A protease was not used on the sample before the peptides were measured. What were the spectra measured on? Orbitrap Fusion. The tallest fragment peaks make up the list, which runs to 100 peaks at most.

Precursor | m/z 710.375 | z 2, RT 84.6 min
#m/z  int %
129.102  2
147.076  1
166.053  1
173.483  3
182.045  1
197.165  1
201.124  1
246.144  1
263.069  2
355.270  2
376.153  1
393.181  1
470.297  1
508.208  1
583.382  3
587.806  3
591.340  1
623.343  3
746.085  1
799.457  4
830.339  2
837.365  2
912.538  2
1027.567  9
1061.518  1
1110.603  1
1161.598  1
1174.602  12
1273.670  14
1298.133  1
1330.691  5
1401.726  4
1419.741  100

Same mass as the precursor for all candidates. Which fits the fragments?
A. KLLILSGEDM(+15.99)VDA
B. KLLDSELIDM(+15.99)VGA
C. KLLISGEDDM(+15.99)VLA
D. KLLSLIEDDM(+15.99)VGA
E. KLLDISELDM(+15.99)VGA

E fits best. Matched b and y ions per candidate: 2 for A, 13 for B, 2 for C, 11 for D and 15 for E.

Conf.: secure
Fragment ions: y2 at 147.076, y3 at 246.144, b3 at 355.270, int(LDM(+15.99)) at 376.153, y4 at 393.181, b4 at 470.297, y5 at 508.208, b5 at 583.382, b10²⁺ at 587.806, b7 at 799.457, y8 at 837.365, b8 at 912.538, b9 at 1027.567, b10-CH4SO at 1110.603, b10 at 1174.602, b11 at 1273.670, b12 at 1330.691, parent at 1419.741